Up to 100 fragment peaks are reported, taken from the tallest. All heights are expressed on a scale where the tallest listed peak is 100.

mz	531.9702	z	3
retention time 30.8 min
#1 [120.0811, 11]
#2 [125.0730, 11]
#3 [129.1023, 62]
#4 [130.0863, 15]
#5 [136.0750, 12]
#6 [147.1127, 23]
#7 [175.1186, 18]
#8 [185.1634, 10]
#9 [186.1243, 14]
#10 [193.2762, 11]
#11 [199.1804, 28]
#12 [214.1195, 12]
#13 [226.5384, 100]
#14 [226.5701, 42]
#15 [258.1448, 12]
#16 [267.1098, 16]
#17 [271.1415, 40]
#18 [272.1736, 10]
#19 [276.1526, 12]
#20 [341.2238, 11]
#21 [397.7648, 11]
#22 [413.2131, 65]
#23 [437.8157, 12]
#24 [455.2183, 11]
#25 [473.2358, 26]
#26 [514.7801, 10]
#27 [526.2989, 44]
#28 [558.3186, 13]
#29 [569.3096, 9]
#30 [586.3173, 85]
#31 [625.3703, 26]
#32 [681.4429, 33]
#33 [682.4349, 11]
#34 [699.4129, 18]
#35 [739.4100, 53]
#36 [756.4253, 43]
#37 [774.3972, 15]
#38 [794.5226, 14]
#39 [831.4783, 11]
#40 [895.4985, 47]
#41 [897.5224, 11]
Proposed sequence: KASGEIIGVNVIHEK (prob. 0.99)
Mods: none
Chemical formula: C70H120N20O22
Monoisotopic mass: 1592.8886 Da
Precursor mass error: +0.1 ppm
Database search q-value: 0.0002
Neutral mass: 1592.889 Da
Fragment assignments:
129.10,y1-H2O
130.09,y1-NH3
147.11,y1
186.12,int VN-CO
214.12,int VN
258.14,y2-H2O
267.11,int HE
271.14,int GVN
276.15,y2
413.21,y3
473.24,b5
526.30,y4
586.32,b6
625.37,y5
739.41,y6
756.43,b8
895.50,y8

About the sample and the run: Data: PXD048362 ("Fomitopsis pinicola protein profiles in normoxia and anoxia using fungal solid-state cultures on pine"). Material from Fomitopsis pinicola was analysed. The proteins had been digested by trypsin. The spectra were recorded on Orbitrap Exploris 480.